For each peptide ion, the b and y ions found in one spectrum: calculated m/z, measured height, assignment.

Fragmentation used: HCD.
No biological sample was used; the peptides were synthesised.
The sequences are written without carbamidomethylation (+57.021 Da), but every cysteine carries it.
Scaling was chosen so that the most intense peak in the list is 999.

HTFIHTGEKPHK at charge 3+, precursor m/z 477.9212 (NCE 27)
(147.1128, 437) y(1)
(239.1139, 500) b(2)
(284.1717, 62) y(2)
(318.6663, 874) b(5)^2
(369.1901, 500) b(6)^2
(381.2245, 375) y(3)
(386.1823, 125) b(3)
(398.7192, 500) y(7)^2
(462.2221, 125) b(8)^2
(467.2487, 312) y(8)^2
(499.2664, 687) b(4)
(509.3195, 125) y(4)
(526.2696, 62) b(9)^2
(574.7960, 125) b(10)^2
(597.3250, 375) y(10)^2
(636.3253, 250) b(5)
(643.3254, 999) b(11)^2
(647.8488, 874) y(11)^2
(695.3835, 624) y(6)
(796.4312, 687) y(7)
(933.4901, 62) y(8)

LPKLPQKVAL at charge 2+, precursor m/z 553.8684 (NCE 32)
(132.1019, 120) y(1)
(203.1390, 210) y(2)
(211.1441, 210) b(2)
(302.2074, 20) y(3)
(328.2105, 40) y(6)^2
(339.2391, 539) b(3)
(403.2683, 80) b(7)^2
(430.3024, 160) y(4)
(448.8000, 130) y(8)^2
(452.3231, 509) b(4)
(452.8026, 180) b(8)^2
(488.3211, 150) b(9)^2
(497.3264, 470) y(9)^2
(549.3759, 20) b(5)
(558.3610, 40) y(5)
(655.4138, 999) y(6)
(677.4344, 100) b(6)
(768.4978, 280) y(7)
(805.5294, 70) b(7)
(896.5928, 220) y(8)
(904.5978, 80) b(8)
(975.6349, 40) b(9)
(993.6455, 140) y(9)

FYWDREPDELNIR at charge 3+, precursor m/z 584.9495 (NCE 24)
(311.1390, 80) b(2)
(402.2459, 20) y(3)
(428.7298, 20) y(7)^2
(515.3300, 20) y(4)
(628.8151, 120) y(10)^2
(644.3726, 20) y(5)
(721.8548, 999) y(11)^2
(803.3864, 150) y(12)^2
(856.4523, 20) y(7)
(897.3890, 10) b(6)

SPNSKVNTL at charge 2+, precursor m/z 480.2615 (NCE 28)
(132.1019, 190) y(1)
(185.0921, 260) b(2)
(233.1496, 230) y(2)
(299.1350, 30) b(3)
(347.1925, 30) y(3)
(364.1903, 20) b(7)^2
(386.1670, 50) b(4)
(414.7141, 120) b(8)^2
(436.7455, 999) y(8)^2
(446.2609, 10) y(4)
(514.2620, 50) b(5)
(574.3559, 100) y(5)
(613.3304, 100) b(6)
(661.3879, 260) y(6)
(727.3734, 190) b(7)
(775.4308, 529) y(7)
(828.4210, 170) b(8)
(872.4836, 40) y(8)

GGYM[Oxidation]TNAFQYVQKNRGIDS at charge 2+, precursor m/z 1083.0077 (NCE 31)
(278.1135, 789) b(3)
(425.1489, 420) b(4)
(526.1966, 100) b(5)
(547.2834, 250) y(5)
(661.3264, 869) y(6)
(711.2767, 270) b(7)
(727.8730, 90) y(12)^2
(763.3915, 120) y(13)^2
(789.4213, 659) y(7)
(820.4130, 190) y(14)^2
(858.3451, 60) b(8)
(870.9368, 230) y(15)^2
(887.9201, 100) b(15)^2
(916.4308, 100) b(16)^2
(917.4799, 999) y(8)
(944.4545, 110) y(16)^2
(972.9729, 150) b(17)^2
(986.4036, 90) b(9)
(1016.5483, 739) y(9)
(1030.4863, 460) b(18)^2
(1149.4669, 100) b(10)
(1179.6117, 879) y(10)
(1307.6703, 799) y(11)
(1454.7386, 759) y(12)
(1525.7758, 330) y(13)
(1639.8187, 210) y(14)
(1740.8663, 120) y(15)

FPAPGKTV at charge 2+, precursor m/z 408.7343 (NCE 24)
(118.0863, 20) y(1)
(219.1339, 60) y(2)
(245.1284, 270) b(2)
(251.1552, 60) y(5)^2
(286.6738, 60) y(6)^2
(316.1656, 180) b(3)
(335.2001, 999) y(7)^2
(350.1949, 40) b(7)^2
(404.2504, 30) y(4)
(501.3031, 629) y(5)
(572.3402, 450) y(6)
(598.3348, 70) b(6)
(669.3930, 160) y(7)
(699.3824, 20) b(7)

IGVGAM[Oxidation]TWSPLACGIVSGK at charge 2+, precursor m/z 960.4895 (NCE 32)
(147.1128, 100) y(1)
(171.1128, 70) b(2)
(204.1343, 160) y(2)
(270.1812, 40) b(3)
(291.1663, 549) y(3)
(327.2027, 40) b(4)
(390.2347, 460) y(4)
(398.2398, 40) b(5)
(503.3188, 30) y(5)
(545.2752, 30) b(6)
(560.3402, 270) y(6)
(646.3229, 40) b(7)
(720.3709, 340) y(7)
(791.4080, 330) y(8)
(797.3918, 20) y(15)^2
(832.4022, 50) b(8)
(875.4368, 60) y(17)^2
(904.4921, 70) y(9)
(919.4342, 50) b(9)
(1001.5448, 999) y(10)
(1088.5769, 789) y(11)
(1129.5710, 30) b(11)
(1200.6082, 20) b(12)
(1274.6561, 280) y(12)
(1375.7039, 270) y(13)
(1522.7393, 50) y(14)
(1530.7444, 30) b(15)
(1593.7764, 30) y(15)
(1650.7979, 40) y(16)